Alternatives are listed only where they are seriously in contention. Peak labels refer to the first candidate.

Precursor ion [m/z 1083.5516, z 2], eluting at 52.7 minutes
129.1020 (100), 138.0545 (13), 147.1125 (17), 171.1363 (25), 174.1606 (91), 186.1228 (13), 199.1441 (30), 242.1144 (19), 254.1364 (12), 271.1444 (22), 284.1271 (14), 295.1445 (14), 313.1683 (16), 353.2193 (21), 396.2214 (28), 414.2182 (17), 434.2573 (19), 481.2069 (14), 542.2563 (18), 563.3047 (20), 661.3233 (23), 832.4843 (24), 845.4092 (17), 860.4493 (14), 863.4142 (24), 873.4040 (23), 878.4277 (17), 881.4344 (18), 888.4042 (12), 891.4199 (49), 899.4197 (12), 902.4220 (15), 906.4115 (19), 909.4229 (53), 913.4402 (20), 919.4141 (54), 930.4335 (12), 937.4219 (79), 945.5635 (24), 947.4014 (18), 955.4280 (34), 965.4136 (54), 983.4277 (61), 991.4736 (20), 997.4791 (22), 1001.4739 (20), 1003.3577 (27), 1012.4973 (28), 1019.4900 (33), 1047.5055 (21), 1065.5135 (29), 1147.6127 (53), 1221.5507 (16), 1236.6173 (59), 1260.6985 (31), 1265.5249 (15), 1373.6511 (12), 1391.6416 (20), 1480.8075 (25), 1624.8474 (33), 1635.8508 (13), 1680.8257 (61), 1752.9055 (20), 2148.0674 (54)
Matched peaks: y1-H2O = 129.1020; y1 = 147.1125; b3 = 242.1144; b4-H2O = 295.1445; y4 = 434.2573; b7 = 542.2563; y5 = 563.3047; y8 = 832.4843; b11 = 906.4115; y9 = 945.5635; b12-H2O = 1001.4739; b12 = 1019.4900; y11 = 1147.6127; b14 = 1221.5507; y12 = 1260.6985; b16-H2O = 1373.6511; b16 = 1391.6416; y14 = 1480.8075; y16 = 1624.8474; y18 = 1752.9055
Proposed sequence: PGSATGAGSGYISDLGLVESTVK (confidence 99%)
Chemical formula: C93H152N24O35 | Mass error: +1.6 ppm | Share of listed intensity explained: 30% | Specificity: one end was not made by the enzyme | Residues the ladder does not order: P1-S3, A4-T5, G6-A7, G8-S9, G10-Y11, S13-D14, L17-V18, S20-V22

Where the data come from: Digestion of the proteins employed trypsin.